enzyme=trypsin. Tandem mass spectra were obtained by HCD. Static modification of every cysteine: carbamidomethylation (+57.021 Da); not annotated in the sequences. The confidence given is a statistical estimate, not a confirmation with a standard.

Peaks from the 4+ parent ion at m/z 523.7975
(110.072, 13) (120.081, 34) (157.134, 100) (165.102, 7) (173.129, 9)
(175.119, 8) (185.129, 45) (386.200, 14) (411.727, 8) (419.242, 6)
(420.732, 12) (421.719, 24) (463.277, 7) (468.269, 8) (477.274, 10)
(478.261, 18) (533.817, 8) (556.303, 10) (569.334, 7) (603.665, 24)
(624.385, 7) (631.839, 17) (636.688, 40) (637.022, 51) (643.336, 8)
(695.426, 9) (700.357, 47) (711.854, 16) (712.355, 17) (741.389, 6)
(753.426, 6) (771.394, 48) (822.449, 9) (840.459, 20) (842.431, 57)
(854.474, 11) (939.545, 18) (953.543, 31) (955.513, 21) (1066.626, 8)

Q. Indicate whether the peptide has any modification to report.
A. No, none to report.

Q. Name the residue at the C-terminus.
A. Arginine, i.e. R.

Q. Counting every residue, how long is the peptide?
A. A total of 20 residues.

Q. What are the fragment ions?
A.
y1 175.119
y3 419.242
y4 556.303
y5 643.336
y6 700.357
y7 771.394
y7++ 386.200
y8 842.431
y8++ 421.719
y9 955.513
y9++ 478.261
y17+++ 603.665
y18+++ 636.688
b2 185.129
b7 695.426
b11++ 569.334
a2 157.134
imm(H) 110.072
y18+++ 13C 637.022

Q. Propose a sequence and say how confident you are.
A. {"ALVARPSLESLLAAGSHMLR": 0.99}

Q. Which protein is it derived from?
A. Trinucleotide repeat-containing gene 18 protein (TNRC18, O15417), residues 1411 to 1430.

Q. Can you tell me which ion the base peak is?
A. The ion observed at m/z 157.134 is a2. It represents the first 2 residues (AL), charge 1+, minus CO.